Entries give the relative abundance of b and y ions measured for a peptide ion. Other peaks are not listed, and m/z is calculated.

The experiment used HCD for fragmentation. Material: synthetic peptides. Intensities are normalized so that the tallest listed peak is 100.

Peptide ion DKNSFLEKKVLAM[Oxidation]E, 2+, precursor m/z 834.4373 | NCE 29
148.0604 21 y1
244.1292 45 b2
295.0958 100 y2
358.1721 42 b3
366.1329 58 y3
445.2041 30 b4
479.2170 24 y4
578.2854 15 y5
592.2725 18 b5
595.3324 15 b10^2+
651.8745 24 b11^2+
687.3930 73 b12^2+
705.3566 21 b6
706.3804 33 y6
712.8763 52 y12^2+
760.9107 55 b13^2+
776.9238 48 y13^2+
962.4942 24 b8
963.5179 36 y8
1076.6021 45 y9
1090.5891 21 b9
1189.6576 27 b10
1223.6704 18 y10
1302.7416 30 b11
1310.7024 15 y11
1373.7787 12 b12
1424.7454 6 y12

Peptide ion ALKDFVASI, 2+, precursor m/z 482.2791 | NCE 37
132.1019 95 y1
185.1284 10 b2
219.1339 100 y2
290.1711 3 y3
313.2234 6 b3
428.2504 30 b4
575.3188 32 b5
674.3872 19 b6
745.4243 7 b7
779.4298 4 y7
832.4564 1 b8

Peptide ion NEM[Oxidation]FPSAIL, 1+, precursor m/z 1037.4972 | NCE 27
244.0928 8 b2
391.1282 55 b3
403.2551 1 y4
500.3079 100 y5
538.1966 41 b4
635.2494 8 b5
647.3763 27 y6
722.2814 4 b6
793.3185 35 b7
794.4117 7 y7
906.4026 51 b8

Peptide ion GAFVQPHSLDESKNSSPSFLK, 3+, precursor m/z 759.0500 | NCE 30
129.0659 2 b2
147.1128 7 y1
260.1969 5 y2
276.1343 48 b3
375.2027 26 b4
407.2653 2 y3
503.2613 6 b5
504.2797 4 y9^2+
547.7957 6 y10^2+
591.3501 9 y5
612.3170 4 y11^2+
678.3821 5 y6
765.4141 8 y7
769.8885 6 y14^2+
838.4179 20 y15^2+
879.4570 18 y8
886.9443 100 y16^2+
934.9423 2 b18^2+
937.4890 1 b9
950.9736 8 y17^2+
1000.5078 13 y18^2+
1007.5520 2 y9
1008.4765 3 b19^2+
1052.5160 3 b10
1074.0420 4 y19^2+
1094.5841 2 y10
1181.5586 3 b11
1223.6266 2 y11
1268.5906 3 b12
1338.6536 4 y12
1451.7377 1 y13
1538.7697 3 y14

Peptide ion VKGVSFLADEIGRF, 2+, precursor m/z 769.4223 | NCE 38
166.0863 3 y1
228.1707 30 b2
285.1921 32 b3
322.1874 4 y2
379.2088 14 y3
384.2605 4 b4
471.2926 2 b5
492.2929 27 y4
618.3610 2 b6
621.3355 65 y5
719.8881 19 y13^2+
736.3624 20 y6
807.3995 49 y7
917.5091 1 b9
920.4836 46 y8
1067.5520 35 y9
1154.5841 87 y10
1253.6525 14 y11
1310.6740 100 y12
1438.7689 3 y13

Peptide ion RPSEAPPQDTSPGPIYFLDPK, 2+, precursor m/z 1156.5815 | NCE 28
147.1128 3 y1
244.1656 100 y2
359.1925 3 y3
541.2729 9 b5
619.3450 3 y5
765.8810 3 b15^2+
782.4083 3 y6
847.4127 3 b16^2+
920.9468 6 b17^2+
978.4639 12 b9
1035.0023 19 b19^2+
1146.6194 3 y10
1166.5437 19 b11
1320.6179 3 b13
1334.6991 3 y12
1530.7546 6 b15

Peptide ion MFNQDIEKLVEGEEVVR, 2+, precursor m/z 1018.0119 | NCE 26
175.1190 44 y1
373.2558 6 y3
393.1591 11 b3
502.2984 28 y4
636.2446 50 b5
688.3624 83 y6
749.3287 28 b6
817.4050 89 y7
821.9360 28 y14^2+
878.3713 28 b7
878.9574 89 y15^2+
916.4734 89 y8
952.4916 28 y16^2+
1006.4662 11 b8
1029.5575 100 y9
1119.5503 44 b9
1157.6525 44 y10
1218.6188 39 b10
1286.6951 61 y11
1347.6613 28 b11
1399.7792 33 y12
1514.8060 22 y13

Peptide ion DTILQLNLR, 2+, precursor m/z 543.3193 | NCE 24
175.1190 6 y1
217.0819 21 b2
288.2030 5 y2
322.1979 3 y5^2+
330.1660 37 b3
378.7400 11 y6^2+
402.2459 15 y3
435.2820 18 y7^2+
443.2500 12 b4
515.3300 36 y4
571.3086 5 b5
643.3886 80 y5
684.3926 3 b6
756.4727 100 y6
869.5567 22 y7

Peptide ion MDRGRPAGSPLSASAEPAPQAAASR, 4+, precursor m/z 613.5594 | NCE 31
175.1190 13 y1
350.6905 81 y7^2+
404.2252 10 y4
434.7354 14 y9^2+
464.7245 8 b9^2+
475.2623 32 y5
569.7929 21 b11^2+
603.3209 16 y6
613.8098 79 y13^2+
648.8275 27 b13^2+
683.3375 49 b21^3+
692.3435 35 b14^2+
700.3737 100 y7
713.3511 5 b6
713.8679 32 y15^2+
727.8621 41 b15^2+
771.4108 13 y8
792.3834 100 b16^2+
840.9097 6 b17^2+
841.4097 8 b8
868.4636 73 y9
876.4283 14 b18^2+
997.5061 5 y10

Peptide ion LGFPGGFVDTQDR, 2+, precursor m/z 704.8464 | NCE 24
175.1190 1 y1
318.1812 4 b3
519.2521 3 y4
546.2595 100 y10^2+
619.7936 15 y11^2+
634.2791 4 y5
733.3475 4 y6
880.4159 2 y7
937.4374 2 y8
994.4589 5 y9
1091.5116 12 y10

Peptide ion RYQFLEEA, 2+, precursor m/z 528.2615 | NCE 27
219.0975 10 y2
298.1530 2 b4^2+
320.1717 2 b2
348.1401 4 y3
354.6950 7 b5^2+
419.2163 3 b6^2+
448.2303 16 b3
595.2987 38 b4
708.3828 58 b5
837.4254 100 b6
966.4680 22 b7

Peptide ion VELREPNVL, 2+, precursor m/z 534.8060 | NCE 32
132.1019 15 y1
229.1183 21 b2
231.1703 15 y2
362.7030 3 b6^2+
419.7245 18 b7^2+
469.2587 5 b8^2+
627.3461 12 b5
724.3988 3 b6
727.4097 7 y6
838.4418 100 b7
840.4938 32 y7
937.5101 15 b8
969.5364 12 y8

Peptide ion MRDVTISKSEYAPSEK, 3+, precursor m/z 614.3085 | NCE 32
147.1128 22 y1
276.1554 14 y2
288.1489 8 b2
302.1496 3 b5^2+
363.1874 14 y3
402.2076 3 b7^2+
403.1758 8 b3
460.2402 95 y4
466.2551 5 b8^2+
502.2442 14 b4
509.7711 22 b9^2+
519.7587 19 y9^2+
531.2773 35 y5
563.2748 14 y10^2+
574.2924 16 b10^2+
603.2919 54 b5
655.8241 3 b11^2+
691.3427 14 b12^2+
694.3406 51 y6
716.3760 84 b6
739.8690 3 b13^2+
777.3883 5 y14^2+
783.3851 3 b14^2+
803.4080 76 b7
823.3832 32 y7
847.9064 8 b15^2+
910.4153 100 y8
931.5030 22 b8
1038.5103 11 y9
1125.5422 14 y10
1381.6780 5 b12